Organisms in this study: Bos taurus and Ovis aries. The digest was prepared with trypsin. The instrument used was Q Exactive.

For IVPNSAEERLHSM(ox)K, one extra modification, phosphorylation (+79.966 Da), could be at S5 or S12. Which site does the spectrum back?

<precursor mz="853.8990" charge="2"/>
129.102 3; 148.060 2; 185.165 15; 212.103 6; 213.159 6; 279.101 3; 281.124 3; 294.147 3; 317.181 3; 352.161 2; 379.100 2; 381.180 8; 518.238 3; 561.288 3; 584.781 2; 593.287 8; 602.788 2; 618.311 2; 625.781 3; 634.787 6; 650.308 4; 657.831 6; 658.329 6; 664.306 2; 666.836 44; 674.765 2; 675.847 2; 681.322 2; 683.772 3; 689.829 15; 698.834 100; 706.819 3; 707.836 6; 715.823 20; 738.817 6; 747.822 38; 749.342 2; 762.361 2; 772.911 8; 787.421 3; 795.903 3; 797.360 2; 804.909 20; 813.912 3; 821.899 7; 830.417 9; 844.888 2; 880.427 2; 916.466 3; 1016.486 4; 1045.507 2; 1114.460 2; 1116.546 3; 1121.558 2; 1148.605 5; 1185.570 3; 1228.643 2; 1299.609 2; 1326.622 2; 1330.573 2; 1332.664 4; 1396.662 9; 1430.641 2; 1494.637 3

The modified site is S5, giving IVPNS(ph)AEERLHSM(ox)K. Modification at S5 explains y(3) at 381.180, y(7) at 916.466 and y(9) at 1116.546; modification at S12 does not.

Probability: 99%
Annotated peaks: y(1)-H2O at 129.102, a(2) at 185.165, PN internal at 212.103, b(2) at 213.159, y(2) at 294.147, y(3)-CH4SO at 317.181, PNS(ph) internal at 379.100, y(3) at 381.180, y(4) at 518.238, y(10)-H3PO4++ at 593.287, y(11)-H3PO4++ at 650.308, y(12)-H3PO4++ at 698.834, y(12)-CH4SO++ at 715.823, y(12)-H2O++ at 738.817, y(12)++ at 747.822, y(6) at 787.421, y(13)++ at 797.360, p-H3PO4++ at 804.909, p-CH4SO++ at 821.899, p-H2O++ at 844.888, y(7) at 916.466, y(8) at 1045.507, y(9) at 1116.546, y(10)-H3PO4 at 1185.570, b(11)-H3PO4 at 1228.643, y(11)-H3PO4 at 1299.609, b(11) at 1326.622, y(12)-H3PO4 at 1396.662, y(12)-CH4SO at 1430.641, y(12) at 1494.637